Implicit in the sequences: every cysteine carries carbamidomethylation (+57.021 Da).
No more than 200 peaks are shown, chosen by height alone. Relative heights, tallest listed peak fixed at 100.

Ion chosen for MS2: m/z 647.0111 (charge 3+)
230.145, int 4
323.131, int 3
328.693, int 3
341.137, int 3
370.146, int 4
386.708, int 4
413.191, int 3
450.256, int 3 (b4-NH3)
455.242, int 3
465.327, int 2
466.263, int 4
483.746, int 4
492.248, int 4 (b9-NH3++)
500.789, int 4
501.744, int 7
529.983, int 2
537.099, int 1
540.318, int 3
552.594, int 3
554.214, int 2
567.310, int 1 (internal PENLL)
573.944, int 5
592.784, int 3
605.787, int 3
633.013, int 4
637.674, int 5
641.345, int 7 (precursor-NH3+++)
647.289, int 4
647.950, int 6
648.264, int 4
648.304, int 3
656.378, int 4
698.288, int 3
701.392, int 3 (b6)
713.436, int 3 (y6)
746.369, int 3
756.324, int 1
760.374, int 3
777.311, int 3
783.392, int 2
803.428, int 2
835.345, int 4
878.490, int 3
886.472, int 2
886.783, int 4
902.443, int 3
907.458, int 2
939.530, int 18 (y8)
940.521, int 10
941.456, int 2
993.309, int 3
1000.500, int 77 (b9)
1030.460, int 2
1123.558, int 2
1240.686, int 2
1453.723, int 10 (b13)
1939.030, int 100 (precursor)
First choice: RRPGPHSPDPENLLTPR
Conf.: 0.90
Lower-ranked matches: nothing close
Mods: none | Elemental formula: C83H135N29O25 | Calculated mass: 1938.0184 Da | Bond coverage: 4 of 16 | Precursor neutral mass: 1938.011 Da | Residues the ladder does not order: R1-H6, S7-D9, P10-E11, N12-L13, L14-R17

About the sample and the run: Taxonomy: Mus musculus. Sample details: material: sperm from caudal epididymis; time: 8 weeks old; multiplexed genotypes: Tmem232 knockout and wild type. Digestion enzyme: trypsin. The instrument in this experiment was timsTOF Pro. Charge deconvolution was applied to those fragments whose charge was readable.